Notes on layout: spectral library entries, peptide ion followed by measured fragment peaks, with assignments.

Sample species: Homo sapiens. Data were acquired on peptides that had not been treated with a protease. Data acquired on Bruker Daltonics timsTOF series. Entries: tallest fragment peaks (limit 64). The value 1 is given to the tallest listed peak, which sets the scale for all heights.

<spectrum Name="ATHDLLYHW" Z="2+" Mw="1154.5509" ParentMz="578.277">
<Mz>342.164 355.121 378.119 399.701 424.141 428.286 451.207 469.737 474.267 492.240 504.269 505.254 511.260 515.197 520.251 533.764 538.275 553.278 557.361 570.799 587.350 592.319 597.315 612.087 614.324 632.324 642.322 651.350 667.236 669.195 677.350 687.298 690.336 700.425 719.271 726.189 731.373 739.376 740.269 768.418 779.371 784.477 787.459 796.382 812.459 814.407 832.357 846.410 861.964 866.462 901.506 936.417 939.452 972.543 975.521 983.466 993.454 1008.489 1010.499 1030.540 1040.539 1111.482 1137.541 1155.608</Mz>
<relInt>0.23 0.25 0.08 0.09 0.21 0.09 0.08 0.11 0.14 0.34 0.10 0.47 0.09 0.11 0.08 0.08 0.17 0.09 0.10 1.00 0.42 0.09 0.11 0.08 0.10 0.17 0.18 0.14 0.08 0.12 0.08 0.10 0.08 0.49 0.09 0.15 0.28 0.16 0.09 0.08 0.08 0.12 0.53 0.08 0.25 0.21 0.15 0.43 0.14 0.08 0.41 0.10 0.26 0.11 0.10 0.29 0.13 0.09 0.08 0.21 0.09 0.24 0.20 0.24</relInt>
<ann>"y2+" "" "" "" "" "" "" "" "" "y7++" "" "" "" "" "b5-H2O+" "y8-H2O++" "b5+" "" "" "" "" "" "" "" "" "" "" "b6+" "" "" "" "" "" "" "" "" "y5+" "" "" "" "" "" "" "b7-H2O+" "" "b7+" "" "y6+" "" "" "" "" "" "" "" "y7+" "" "" "" "" "" "" "" ""</ann>
</spectrum>
Probability: 99%

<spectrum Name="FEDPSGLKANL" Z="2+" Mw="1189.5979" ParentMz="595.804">
<Mz>242.110 249.117 277.116 354.184 392.137 400.731 445.272 470.217 483.288 494.238 516.253 554.330 571.259 598.337 599.317 612.185 615.375 633.245 645.351 668.366 669.353 685.370 702.408 704.297 711.347 729.350 744.417 746.335 751.374 782.446 783.389 799.459 802.406 805.404 827.381 829.419 831.365 833.340 859.448 860.294 879.559 880.384 896.462 897.454 904.464 909.444 914.487 929.437 932.466 945.456 960.412 962.456 966.461 989.439 1011.425 1026.510 1043.533 1044.551 1058.529 1059.497 1060.500 1061.452 1172.584 1190.610</Mz>
<relInt>0.02 0.04 0.03 0.03 0.18 0.03 0.08 0.06 0.09 0.02 0.03 0.08 0.04 0.04 0.07 0.03 0.11 0.03 0.03 0.03 0.13 0.04 0.18 0.03 0.03 0.03 0.04 0.09 0.04 0.08 0.09 1.00 0.03 0.02 0.03 0.03 0.06 0.03 0.04 0.04 0.03 0.06 0.07 0.10 0.03 0.04 0.63 0.03 0.06 0.05 0.03 0.20 0.03 0.03 0.04 0.06 0.09 0.03 0.03 0.07 0.09 0.05 0.04 0.15</relInt>
<ann>"internal-PSG" "a2+" "b2+" "" "b3+" "" "y4+" "" "internal-PSGLK" "" "" "internal-PSGLKA" "" "" "" "" "y6+" "b6+" "" "" "" "" "y7+" "" "" "" "" "b7+" "" "" "" "y8+" "" "" "" "" "" "" "" "" "" "" "" "y9-NH3+" "" "" "y9+" "" "" "b9+" "" "" "" "" "" "y10-NH3+" "y10+" "y10+ iso1" "" "b10+" "" "" "" ""</ann>
</spectrum>
Probability: 99%

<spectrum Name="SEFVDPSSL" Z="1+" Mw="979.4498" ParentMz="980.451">
<Mz>272.123 287.109 300.112 319.108 342.121 356.133 362.164 364.144 369.135 380.149 383.190 385.203 387.147 403.213 405.162 429.169 435.216 449.155 452.118 461.183 463.214 465.220 479.159 483.226 487.236 488.236 493.140 496.178 500.228 501.216 505.207 513.227 518.240 531.168 532.238 538.176 541.220 548.215 558.207 560.229 578.239 581.245 615.240 618.241 633.287 635.268 646.226 663.243 665.255 682.246 715.261 728.345 735.309 736.346 744.300 762.318 764.379 831.344 849.362 894.418 901.513 936.481 944.432 963.430</Mz>
<relInt>0.03 0.05 0.05 0.04 0.04 0.04 0.06 0.36 0.05 0.04 0.03 0.10 0.07 1.00 0.08 0.04 0.08 0.18 0.03 0.05 0.05 0.09 0.06 0.06 0.09 0.19 0.04 0.04 0.09 0.04 0.11 0.04 0.32 0.03 0.06 0.03 0.06 0.05 0.12 0.06 0.21 0.04 0.05 0.05 0.06 0.07 0.06 0.05 0.06 0.04 0.04 0.05 0.07 0.04 0.07 0.11 0.11 0.17 0.18 0.04 0.35 0.05 0.09 0.08</relInt>
<ann>"internal-PSS" "" "internal-DPS" "" "" "" "internal-FVD" "b3+" "" "" "" "y4-H2O+" "internal-DPSS" "y4+" "" "" "a4+" "" "" "" "b4+" "" "" "" "" "" "" "" "y5-H2O+" "" "" "" "y5+" "" "" "" "" "" "" "b5-H2O+" "b5+" "" "" "" "" "" "" "" "" "" "" "" "" "" "b7-H2O+" "b7+" "y7+" "b8-H2O+" "b8+" "" "" "" "" "precursor-NH3+"</ann>
</spectrum>
Probability: 99%

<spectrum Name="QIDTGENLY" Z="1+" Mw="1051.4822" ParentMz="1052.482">
<Mz>339.158 386.194 402.153 414.196 422.179 436.189 441.195 452.184 458.220 470.222 480.206 481.191 497.231 498.214 500.149 503.229 515.241 516.235 517.190 533.246 542.254 575.246 578.255 589.176 590.174 595.254 598.282 609.248 616.287 626.273 627.255 630.264 644.282 645.259 655.275 679.272 695.298 696.299 710.264 713.308 723.292 724.282 726.301 730.309 736.249 740.312 741.302 758.327 793.327 794.316 809.363 811.335 826.389 836.368 843.419 853.398 854.385 871.412 873.403 973.429 1008.468 1017.458 1018.443 1034.474</Mz>
<relInt>0.05 0.05 0.06 0.06 0.04 0.05 0.19 0.17 0.07 0.05 0.14 0.08 0.05 0.27 0.05 0.05 0.16 0.28 0.04 0.05 0.04 0.05 0.07 0.05 0.10 0.10 0.09 0.15 0.06 0.05 0.29 0.31 0.39 0.07 0.04 0.16 0.04 0.38 0.04 0.17 0.09 0.16 0.10 0.09 0.04 0.08 0.51 0.51 0.07 0.14 0.09 0.26 0.11 0.13 0.11 0.23 1.00 0.68 0.08 0.08 0.04 0.19 0.05 0.82</relInt>
<ann>"" "" "internal-TGEN" "internal-GENL" "" "" "b4-NH3+" "" "b4+" "" "" "" "b5-H2O+" "b5-NH3+" "" "" "b5+" "" "" "" "" "" "y5-NH3+" "" "" "y5+" "" "" "a6+" "b6-H2O+" "b6-NH3+" "" "b6+" "" "" "y6-NH3+" "" "y6+" "" "" "" "" "" "" "" "b7-H2O+" "b7-NH3+" "b7+" "y7-H2O+" "y7-NH3+" "" "y7+" "" "" "a8+" "b8-H2O+" "b8-NH3+" "b8+" "" "" "" "" "" "precursor-H2O+"</ann>
</spectrum>
Probability: 99%

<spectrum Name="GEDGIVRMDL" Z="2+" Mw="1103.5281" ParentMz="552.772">
<Mz>366.165 369.178 373.667 378.153 381.173 426.196 432.194 437.207 444.206 502.238 520.250 521.246 525.282 534.265 541.297 547.261 567.154 574.265 629.304 633.334 638.283 643.314 672.341 675.297 675.387 690.355 695.321 703.301 727.365 737.352 746.422 774.349 784.372 787.371 788.482 794.379 795.393 802.367 803.440 805.328 805.432 807.394 828.383 845.390 856.393 858.426 861.473 872.435 873.404 900.458 903.499 918.467 928.455 938.425 943.392 944.476 955.427 972.436 1085.569 1088.550 1091.532 1105.606 1606.873 1842.977</Mz>
<relInt>0.02 0.02 0.02 0.02 0.02 0.06 0.04 0.03 0.08 0.08 0.03 0.06 0.02 0.30 0.03 0.04 0.02 0.02 0.02 0.83 0.03 0.02 0.06 0.04 0.02 0.08 0.03 0.20 0.06 0.02 0.23 0.07 0.02 0.18 0.03 0.03 0.02 0.15 0.59 0.02 0.05 0.03 0.07 0.02 0.02 0.04 0.03 0.04 0.40 0.15 0.03 1.00 0.02 0.02 0.04 0.04 0.03 0.12 0.07 0.08 0.03 0.09 0.02 0.02</relInt>
<ann>"" "" "" "" "" "" "" "" "" "internal-VRMD" "" "" "" "y4+" "" "" "" "" "" "y5+" "" "" "" "" "" "" "" "" "b7+" "" "y6+" "" "" "" "" "" "" "" "y7+" "" "" "" "" "" "" "b8+" "" "" "" "y8-H2O+" "" "y8+" "" "" "" "" "b9-H2O+" "" "" "" "" "" "" ""</ann>
</spectrum>
Probability: 99%

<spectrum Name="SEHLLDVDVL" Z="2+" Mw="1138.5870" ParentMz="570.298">
<Mz>330.166 336.131 348.214 350.097 354.135 400.194 408.188 423.154 450.211 452.282 455.205 459.085 467.224 468.222 483.718 549.222 562.278 573.834 575.366 577.310 580.300 587.385 592.227 613.631 623.330 646.312 648.295 653.140 653.287 656.273 672.349 677.318 679.261 681.309 693.353 695.331 706.387 731.945 734.297 747.313 766.382 774.390 776.381 794.420 797.334 836.855 863.410 875.457 891.427 894.401 909.429 912.447 935.548 938.349 941.437 965.508 980.499 1008.482 1022.394 1026.492 1028.446 1124.551 1141.529 1282.138</Mz>
<relInt>0.04 0.02 0.02 0.02 0.06 0.02 0.03 0.03 0.02 0.02 0.02 0.02 0.05 0.09 0.02 0.03 0.02 0.02 0.02 0.02 0.12 0.02 0.02 0.02 0.03 0.02 0.02 0.02 0.02 0.02 0.02 0.05 0.02 0.03 0.12 0.34 0.03 0.02 0.02 0.02 0.02 0.02 0.04 0.18 0.02 0.02 0.02 0.02 0.05 0.03 1.00 0.02 0.02 0.02 0.04 0.02 0.03 0.10 0.03 0.02 0.09 0.03 0.22 0.03</relInt>
<ann>"" "b3-H2O+" "" "" "b3+" "" "" "" "" "" "b8++" "" "b4+" "" "" "" "b5-H2O+" "" "" "" "b5+" "" "" "" "" "" "" "" "" "" "" "b6-H2O+" "" "" "" "b6+" "" "" "" "" "" "" "b7-H2O+" "b7+" "" "" "" "" "b8-H2O+" "" "b8+" "" "" "" "" "" "a9+" "b9+" "" "" "" "" "" ""</ann>
</spectrum>
Probability: 99%